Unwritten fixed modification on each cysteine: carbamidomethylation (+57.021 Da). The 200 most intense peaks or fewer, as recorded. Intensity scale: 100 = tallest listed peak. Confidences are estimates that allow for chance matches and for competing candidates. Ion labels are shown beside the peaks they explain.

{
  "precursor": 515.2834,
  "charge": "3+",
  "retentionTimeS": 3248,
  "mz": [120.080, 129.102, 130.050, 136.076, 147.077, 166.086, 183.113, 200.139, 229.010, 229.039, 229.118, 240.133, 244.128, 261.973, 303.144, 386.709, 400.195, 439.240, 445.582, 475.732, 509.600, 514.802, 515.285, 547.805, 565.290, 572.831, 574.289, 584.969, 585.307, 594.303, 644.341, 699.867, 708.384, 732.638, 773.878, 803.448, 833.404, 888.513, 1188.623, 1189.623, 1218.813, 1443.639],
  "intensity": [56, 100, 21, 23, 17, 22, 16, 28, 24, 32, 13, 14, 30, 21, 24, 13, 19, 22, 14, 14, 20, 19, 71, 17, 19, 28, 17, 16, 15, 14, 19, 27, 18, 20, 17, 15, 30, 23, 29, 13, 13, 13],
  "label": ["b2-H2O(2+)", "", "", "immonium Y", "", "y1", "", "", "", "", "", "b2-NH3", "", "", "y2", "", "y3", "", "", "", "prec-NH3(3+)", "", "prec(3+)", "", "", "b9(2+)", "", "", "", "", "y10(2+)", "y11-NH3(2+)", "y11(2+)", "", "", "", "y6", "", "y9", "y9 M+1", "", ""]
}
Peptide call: KQVEILNRYPHF
Match confidence: almost certain
Mods: none
Formula: C72H110N20O18
Theoretical neutral mass: 1542.8307 Da
Intensity explained: 42%

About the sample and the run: Organism(s): Homo sapiens. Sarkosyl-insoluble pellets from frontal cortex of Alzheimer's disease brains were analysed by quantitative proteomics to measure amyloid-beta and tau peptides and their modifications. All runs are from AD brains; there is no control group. Conditions of this sample: material: frontal cortex; clinical group: Alzheimer's disease. The peptides result from digestion with Lys-N. Instrument and fragmentation method: Orbitrap Eclipse, HCD.